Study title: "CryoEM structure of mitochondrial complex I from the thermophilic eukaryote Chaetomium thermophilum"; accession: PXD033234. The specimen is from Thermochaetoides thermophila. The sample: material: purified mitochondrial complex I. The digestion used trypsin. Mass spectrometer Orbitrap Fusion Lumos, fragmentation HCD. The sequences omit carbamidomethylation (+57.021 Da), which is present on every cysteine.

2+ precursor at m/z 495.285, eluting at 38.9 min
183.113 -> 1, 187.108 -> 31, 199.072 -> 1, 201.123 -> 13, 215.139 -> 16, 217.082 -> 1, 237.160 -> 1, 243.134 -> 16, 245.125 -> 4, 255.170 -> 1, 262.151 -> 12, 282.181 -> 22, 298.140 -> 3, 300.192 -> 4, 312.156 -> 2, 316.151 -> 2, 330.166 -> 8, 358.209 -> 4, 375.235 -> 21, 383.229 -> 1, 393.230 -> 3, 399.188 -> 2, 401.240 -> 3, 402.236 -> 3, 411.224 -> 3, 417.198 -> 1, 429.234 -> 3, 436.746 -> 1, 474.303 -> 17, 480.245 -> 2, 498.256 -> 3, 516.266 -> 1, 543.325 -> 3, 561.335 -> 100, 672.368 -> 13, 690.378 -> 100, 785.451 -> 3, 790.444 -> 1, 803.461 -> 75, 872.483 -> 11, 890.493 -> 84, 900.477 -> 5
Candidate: VSLESVLSR
ID confidence: 99%
Runners-up: none in contention
Mods: none; Formula: C42H76N12O15; Monoisotopic mass: 988.5553 Da; Matched intensity: 98%; Bonds covered: 7 of 8; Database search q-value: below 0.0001; Source protein: Fatty acid synthase subunit alpha (CTHT_0037740, G0S866); Protein positions: 1725-1733; Species: Chaetomium thermophilum; Precursor neutral mass: 988.555 Da; Order not fixed by the main ion series: S8-R9
Assignments: 262.151: y2 | 375.235: y3 | 474.303: y4 | 561.335: y5 | 690.378: y6 | 803.461: y7 | 402.236: y7^2 | 890.493: y8 | 187.108: b2 | 300.192: b3 | 429.234: b4 | 516.266: b5 | 245.125: y2-NH3 | 358.209: y3-NH3 | 543.325: y5-H2O | 672.368: y6-H2O | 785.451: y7-H2O | 393.230: y7-H2O^2 | 872.483: y8-H2O | 436.746: y8-H2O^2 | 282.181: b3-H2O | 411.224: b4-H2O | 498.256: b5-H2O | 401.240: a4 | 183.113: internal SL-H2O | 199.072: internal ES-H2O | 201.123: internal SL | 215.139: internal LE-CO | 217.082: internal ES | 243.134: internal LE | 298.140: internal ESV-H2O | 312.156: internal SLE-H2O | 316.151: internal ESV | 330.166: internal SLE | 417.198: internal SLES